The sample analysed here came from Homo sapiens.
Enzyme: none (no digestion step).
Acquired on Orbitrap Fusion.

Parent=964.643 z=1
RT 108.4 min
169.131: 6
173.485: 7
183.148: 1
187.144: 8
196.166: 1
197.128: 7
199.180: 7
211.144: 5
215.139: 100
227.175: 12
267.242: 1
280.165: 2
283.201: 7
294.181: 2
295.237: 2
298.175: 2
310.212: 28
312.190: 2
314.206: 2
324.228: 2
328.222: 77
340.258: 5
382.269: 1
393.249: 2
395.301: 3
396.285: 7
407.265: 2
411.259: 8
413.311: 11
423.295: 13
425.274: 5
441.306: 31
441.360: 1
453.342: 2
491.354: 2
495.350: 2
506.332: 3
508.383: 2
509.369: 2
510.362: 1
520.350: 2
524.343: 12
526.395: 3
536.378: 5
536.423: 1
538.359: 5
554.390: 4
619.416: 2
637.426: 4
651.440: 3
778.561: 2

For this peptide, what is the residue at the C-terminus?
Valine [V].

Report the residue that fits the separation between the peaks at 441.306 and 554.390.
Between the peaks lies a gap of 113.084, matching leucine or isoleucine (L/I), for which the residue mass is 113.084.

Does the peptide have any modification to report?
Modifications to report: none.

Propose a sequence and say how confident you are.
LISPLLLPV (good, 90%); LPSLLLPVI (speculative, 5%)
More than one peptide fits the precursor and some of the fragments.

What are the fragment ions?
183.148: int PL-CO | 197.128: y2-H2O | 199.180: a2 | 211.144: int PL | 215.139: y2 | 227.175: b2 | 280.165: int ISP-H2O | 298.175: int ISP | 310.212: y3-H2O | 314.206: b3 | 324.228: int PLL | 328.222: y3 | 340.258: int LLL | 393.249: b4-H2O | 411.259: b4 | 423.295: y4-H2O | 441.306: y4 | 506.332: b5-H2O | 524.343: b5 | 554.390: y5 | 619.416: b6-H2O | 637.426: b6 | 651.440: y6

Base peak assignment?
Assignment for m/z 215.139: y2, i.e. the last 2 residues (PV), charge 1+.

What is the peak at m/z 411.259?
Peak m/z 411.259 -> b4: the first 4 residues (LISP), charge 1+.